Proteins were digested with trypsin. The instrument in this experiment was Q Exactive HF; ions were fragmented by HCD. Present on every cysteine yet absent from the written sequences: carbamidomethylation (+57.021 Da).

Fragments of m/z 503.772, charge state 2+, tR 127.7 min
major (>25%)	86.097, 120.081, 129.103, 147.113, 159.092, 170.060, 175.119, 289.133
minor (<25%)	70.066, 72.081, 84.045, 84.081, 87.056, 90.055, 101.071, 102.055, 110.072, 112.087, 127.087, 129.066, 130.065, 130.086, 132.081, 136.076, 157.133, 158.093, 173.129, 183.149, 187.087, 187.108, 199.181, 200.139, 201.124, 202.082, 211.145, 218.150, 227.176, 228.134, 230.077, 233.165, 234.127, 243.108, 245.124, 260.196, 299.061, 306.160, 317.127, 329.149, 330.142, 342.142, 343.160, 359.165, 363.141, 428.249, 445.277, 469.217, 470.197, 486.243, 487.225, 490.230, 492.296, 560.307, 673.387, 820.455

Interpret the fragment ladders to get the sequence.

Precursor: m/z 503.772; charge: 2+; neutral mass: 1005.529 Da.

y ladder, starting at 19.018 for water plus a proton, read from the C-terminus:
y1 147.113: +128.095 = K
y2 218.150: +71.037 = A
y4 445.277: +227.127 = a gap, perhaps A + R, or L/I + N, or Q + V
y5 560.307: +115.030 = D
y6 673.387: +113.080 = L/I
y7 820.455: +147.068 = F
What remains between the final y ion and the whole peptide (MH+)? 186.08 = W

What the steps support is WFLD[gap 227.127]AK; they leave the rest open. L stands for leucine or isoleucine, which have the same mass.

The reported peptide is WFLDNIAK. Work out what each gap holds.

NI weighs 227.127, for the gap of 227.127.
Peptide mass: 1005.528 Da (calculated).

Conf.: high
Matched peaks:
147.113,y1
218.150,y2
445.277,y4
560.307,y5
673.387,y6
820.455,y7
129.103,y1-H2O
130.086,y1-NH3
200.139,y2-H2O
201.124,y2-NH3
428.249,y4-NH3
306.160,a2
343.160,internal LDN
490.230,internal FLDN
84.081,immonium K-NH3
86.097,immonium L/I
87.056,immonium N
120.081,immonium F
159.092,immonium W